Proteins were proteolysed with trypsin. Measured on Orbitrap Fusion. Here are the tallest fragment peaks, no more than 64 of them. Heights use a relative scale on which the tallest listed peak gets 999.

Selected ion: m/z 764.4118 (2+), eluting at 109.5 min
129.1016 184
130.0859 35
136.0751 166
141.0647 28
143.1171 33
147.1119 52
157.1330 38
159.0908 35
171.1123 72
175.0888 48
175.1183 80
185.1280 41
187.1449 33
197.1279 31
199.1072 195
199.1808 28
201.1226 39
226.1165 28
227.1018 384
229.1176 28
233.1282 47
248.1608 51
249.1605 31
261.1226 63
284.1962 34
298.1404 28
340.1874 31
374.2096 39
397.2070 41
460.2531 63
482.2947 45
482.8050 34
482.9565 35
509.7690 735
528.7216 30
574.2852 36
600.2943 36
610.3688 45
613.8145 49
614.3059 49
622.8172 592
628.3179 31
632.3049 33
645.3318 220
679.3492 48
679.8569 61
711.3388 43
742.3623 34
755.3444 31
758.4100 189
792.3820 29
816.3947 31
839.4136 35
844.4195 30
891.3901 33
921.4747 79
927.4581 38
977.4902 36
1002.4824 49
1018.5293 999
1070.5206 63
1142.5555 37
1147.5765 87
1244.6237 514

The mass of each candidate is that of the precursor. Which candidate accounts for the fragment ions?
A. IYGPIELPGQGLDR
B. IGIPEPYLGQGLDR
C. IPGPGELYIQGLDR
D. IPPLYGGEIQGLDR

Option B: IGIPEPYLGQGLDR. Totals of matched b and y ions: 3 for A, 14 for B, 2 for C and 2 for D.

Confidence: 0.99
Fragment ions: 136.08 Y immonium, 143.12 a2, 171.11 b2, 175.12 y1, 199.11 internal PE-CO, 201.12 internal LD-CO, 227.10 internal PE, 229.12 internal LD, 233.13 internal PY-CO, 261.12 internal PY, 284.20 b3, 340.19 internal IPE, 374.21 internal PYL, 397.21 internal GIPE, 460.25 y4, 509.77 y9²⁺, 574.29 y10²⁺, 613.81 y11-H2O²⁺, 614.31 y11-NH3²⁺, 622.82 y11²⁺, 645.33 y6, 679.35 y12²⁺, 679.86 y12²⁺+i, 758.41 y7, 921.47 y8, 1018.53 y9, 1147.58 y10, 1244.62 y11